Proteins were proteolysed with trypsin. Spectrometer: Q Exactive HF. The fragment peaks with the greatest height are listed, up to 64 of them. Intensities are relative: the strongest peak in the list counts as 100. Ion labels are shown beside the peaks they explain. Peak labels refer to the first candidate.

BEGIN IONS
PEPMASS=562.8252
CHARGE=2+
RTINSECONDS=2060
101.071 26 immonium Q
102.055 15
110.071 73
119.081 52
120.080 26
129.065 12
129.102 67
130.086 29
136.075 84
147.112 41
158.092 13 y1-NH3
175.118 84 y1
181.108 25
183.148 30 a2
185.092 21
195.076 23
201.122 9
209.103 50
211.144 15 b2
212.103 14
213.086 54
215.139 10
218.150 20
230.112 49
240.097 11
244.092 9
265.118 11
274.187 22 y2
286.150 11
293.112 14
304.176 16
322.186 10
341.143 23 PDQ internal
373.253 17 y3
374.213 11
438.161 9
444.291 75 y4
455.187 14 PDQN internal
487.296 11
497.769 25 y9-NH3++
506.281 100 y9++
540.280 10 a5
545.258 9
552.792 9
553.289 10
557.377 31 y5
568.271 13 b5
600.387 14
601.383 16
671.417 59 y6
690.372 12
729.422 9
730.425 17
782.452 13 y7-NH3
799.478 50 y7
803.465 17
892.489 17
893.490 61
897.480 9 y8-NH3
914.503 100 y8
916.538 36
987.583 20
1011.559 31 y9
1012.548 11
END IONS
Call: LPDQNIAVVR (prob. 99%)
Monoisotopic mass: 1123.6350 Da; Matched intensity: 42%; Observed mass: 1123.636 Da; Order taken from the database: none